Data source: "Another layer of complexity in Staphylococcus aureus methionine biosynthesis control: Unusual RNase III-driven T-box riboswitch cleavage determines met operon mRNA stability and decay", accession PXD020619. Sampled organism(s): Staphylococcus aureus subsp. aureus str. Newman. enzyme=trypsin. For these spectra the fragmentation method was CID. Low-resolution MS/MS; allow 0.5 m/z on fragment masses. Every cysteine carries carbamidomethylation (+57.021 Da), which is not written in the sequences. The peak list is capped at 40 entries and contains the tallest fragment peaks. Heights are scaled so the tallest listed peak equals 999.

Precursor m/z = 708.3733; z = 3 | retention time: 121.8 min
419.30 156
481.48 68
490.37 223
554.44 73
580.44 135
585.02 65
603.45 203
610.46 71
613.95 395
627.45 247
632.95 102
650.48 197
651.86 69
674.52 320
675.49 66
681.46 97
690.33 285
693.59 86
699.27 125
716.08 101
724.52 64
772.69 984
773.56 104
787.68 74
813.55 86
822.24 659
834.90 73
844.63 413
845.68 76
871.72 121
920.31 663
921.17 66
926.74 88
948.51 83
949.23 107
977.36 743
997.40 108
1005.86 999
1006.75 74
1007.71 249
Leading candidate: LGGGPVVIMMDATSIAHQGLR, 99%
Theoretical neutral mass: 2122.1027 Da
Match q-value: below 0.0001
Taxon: Staphylococcus aureus
Fragment ions:
610.46 → y5
681.46 → y6
585.02 → y11(2+)
650.48 → y12(2+)
716.08 → y13(2+)
772.69 → y14(2+)
822.24 → y15(2+)
871.72 → y16(2+)
920.31 → y17(2+)
613.95 → y17(3+)
948.51 → y18(2+)
632.95 → y18(3+)
977.36 → y19(2+)
651.86 → y19(3+)
1005.86 → y20(2+)
481.48 → b6
580.44 → b7
693.59 → b8